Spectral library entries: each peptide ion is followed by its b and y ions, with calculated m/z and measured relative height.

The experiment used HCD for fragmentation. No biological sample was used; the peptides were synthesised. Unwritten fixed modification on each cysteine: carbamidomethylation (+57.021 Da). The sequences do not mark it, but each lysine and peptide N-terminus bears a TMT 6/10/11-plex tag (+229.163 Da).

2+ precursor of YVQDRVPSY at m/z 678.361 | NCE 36
182.08 6 y1
269.11 17 y2
366.17 52 y3
393.23 44 b1
446.25 100 b5++
465.23 6 y4
492.30 43 b2
495.78 13 b6++
544.31 6 b7++
587.82 13 b8++
620.36 35 b3
621.34 70 y5
735.39 77 b4
864.42 19 y7
891.49 7 b5
963.49 54 y8
990.56 3 b6

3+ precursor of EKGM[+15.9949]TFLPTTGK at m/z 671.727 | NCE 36
358.74 2 b2++
359.21 3 b1
366.73 13 y5++
376.28 6 y1
387.25 1 b3++
423.27 2 y6++
433.30 17 y2
460.77 4 b4++
511.29 13 b5++
534.34 26 y3
584.83 31 b6++
635.39 22 y4
641.37 22 b7++
716.47 1 b2
732.45 100 y5
773.49 1 b3
845.53 11 y6
920.53 2 b4
992.60 7 y7
1021.58 2 b5
1093.65 2 y8
1168.64 3 b6
1281.73 4 b7
1637.90 1 b11

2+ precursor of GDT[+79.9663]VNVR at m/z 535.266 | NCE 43
175.12 100 y1
274.19 21 y2
287.19 8 b1
388.23 13 y3
402.22 48 b2
487.30 31 y4
583.23 2 b3

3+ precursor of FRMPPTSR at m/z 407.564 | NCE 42
175.12 69 y1
230.63 4 y4++
262.15 13 y2
267.17 100 b2++
279.16 9 y5++
332.69 12 b3++
363.20 14 y3
377.24 37 b1
381.22 13 b4++
422.73 3 y7++
429.75 7 b5++
460.25 73 y4
480.27 5 b6++
533.34 4 b2
557.30 54 y5
688.34 10 y6

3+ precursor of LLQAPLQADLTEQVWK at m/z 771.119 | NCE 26
281.68 1 y2++
343.25 2 b1
376.28 28 y1
395.24 2 y4++
456.34 3 b2
510.29 2 y6++
562.36 100 y2
584.40 9 b3
655.43 39 b4
661.42 27 y3
789.48 19 y4
865.57 14 b6
918.52 12 y5
993.63 12 b7
1019.57 12 y6
1064.67 7 b8
1132.66 2 y7
1179.69 15 b9
1247.68 2 y8
1292.78 14 b10
1318.72 2 y9
1393.83 4 b11
1522.87 4 b12